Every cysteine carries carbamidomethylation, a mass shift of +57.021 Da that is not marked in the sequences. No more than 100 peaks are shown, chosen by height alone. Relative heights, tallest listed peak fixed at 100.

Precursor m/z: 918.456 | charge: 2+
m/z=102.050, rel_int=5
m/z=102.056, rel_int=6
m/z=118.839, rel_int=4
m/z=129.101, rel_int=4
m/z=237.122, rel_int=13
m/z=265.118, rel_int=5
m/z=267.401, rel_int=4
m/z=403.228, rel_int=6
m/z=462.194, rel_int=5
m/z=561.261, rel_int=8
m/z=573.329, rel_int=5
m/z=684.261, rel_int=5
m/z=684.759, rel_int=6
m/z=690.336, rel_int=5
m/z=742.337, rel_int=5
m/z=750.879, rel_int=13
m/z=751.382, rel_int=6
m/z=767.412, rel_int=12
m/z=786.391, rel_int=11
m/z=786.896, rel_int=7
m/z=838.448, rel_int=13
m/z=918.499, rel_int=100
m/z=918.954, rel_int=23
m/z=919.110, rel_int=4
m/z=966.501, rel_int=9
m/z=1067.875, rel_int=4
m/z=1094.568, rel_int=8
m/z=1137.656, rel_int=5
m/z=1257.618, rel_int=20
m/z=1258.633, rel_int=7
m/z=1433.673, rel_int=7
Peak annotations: 403.228 is y(5), 573.329 is y(7), 767.412 is y(9), 838.448 is y(10), 966.501 is y(11), 1094.568 is y(12), 1257.618 is y(13), 750.879 is y(16)²⁺, 786.391 is y(17)²⁺, 265.118 is b(2), 742.337 is b(7), 1433.673 is b(14), 129.101 is y(1)-H2O, 462.194 is b(5)-H2O, 561.261 is b(6)-H2O, 237.122 is a(2), 751.382 is y(16)²⁺ iso1, 786.896 is y(17)²⁺ iso1
ID: TYAGSVYQQAGHAVAGGAK
Chance of being right: 0.99
Runners-up: -
Explained intensity: 47%; Observed mass: 1834.897 Da

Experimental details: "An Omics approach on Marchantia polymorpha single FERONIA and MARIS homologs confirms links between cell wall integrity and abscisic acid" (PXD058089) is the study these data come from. Biological source: Marchantia polymorpha. Conditions of this sample: run type: fraction series; material: thallus with rhizoids; pooled conditions: Tak-1, Tak-2, Mpfer-1, Mpmri-1; extract: strong cation exchange fractionation; fraction: SCX fraction 8. The protease here was trypsin. Instrument used: Q Exactive Plus. Fragmentation used: HCD.